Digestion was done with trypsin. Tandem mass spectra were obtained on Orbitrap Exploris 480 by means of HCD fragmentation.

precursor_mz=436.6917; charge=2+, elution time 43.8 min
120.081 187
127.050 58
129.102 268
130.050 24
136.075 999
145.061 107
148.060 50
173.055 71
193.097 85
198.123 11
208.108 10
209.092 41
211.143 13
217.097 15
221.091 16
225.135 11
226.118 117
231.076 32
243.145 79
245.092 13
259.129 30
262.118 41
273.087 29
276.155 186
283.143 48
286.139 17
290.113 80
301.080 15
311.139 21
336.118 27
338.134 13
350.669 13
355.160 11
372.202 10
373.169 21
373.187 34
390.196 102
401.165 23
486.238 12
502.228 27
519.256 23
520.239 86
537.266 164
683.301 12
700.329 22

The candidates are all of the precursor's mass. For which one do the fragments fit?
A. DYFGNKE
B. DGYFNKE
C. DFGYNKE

Best fit: B
Number of matched b and y ions: 3 for A, 8 for B and 3 for C.

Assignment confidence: 0.99
Assignments:
y1 148.060
y2 276.155
y3 390.196
y4 537.266
y5 700.329
y5(2+) 350.669
b2 173.055
b3 336.118
y1-H2O 130.050
y2-NH3 259.129
y3-NH3 373.169
y4-H2O 519.256
y4-NH3 520.239
y5-NH3 683.301
a2 145.061
internal GY-CO 193.097
internal GY 221.091
internal NK 243.145
internal FN 262.118
internal YF-CO 283.143
internal YF 311.139
immonium F 120.081
immonium Y 136.075